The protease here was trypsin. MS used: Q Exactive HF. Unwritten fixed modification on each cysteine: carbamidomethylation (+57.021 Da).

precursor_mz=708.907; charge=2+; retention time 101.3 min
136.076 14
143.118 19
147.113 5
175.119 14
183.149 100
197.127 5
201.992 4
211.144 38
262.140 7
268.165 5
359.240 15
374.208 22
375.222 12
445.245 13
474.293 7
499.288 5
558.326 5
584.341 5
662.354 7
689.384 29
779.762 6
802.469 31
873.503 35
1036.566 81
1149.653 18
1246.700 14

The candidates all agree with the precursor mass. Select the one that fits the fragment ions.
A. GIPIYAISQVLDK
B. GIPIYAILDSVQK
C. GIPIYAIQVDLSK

Answer: A
Matches (b and y ions) = 11 for A, 8 for B and 8 for C.

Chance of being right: 0.99
What each peak is:
147.113 → y1
262.140 → y2
375.222 → y3
474.293 → y4
689.384 → y6
802.469 → y7
873.503 → y8
1036.566 → y9
1149.653 → y10
1246.700 → y11
268.165 → b3
584.341 → y5-H2O
143.118 → a2
183.149 → int(IP-CO)
211.144 → int(IP)
374.208 → int(PIY)
445.245 → int(PIYA)
558.326 → int(PIYAI)
136.076 → Imm-Y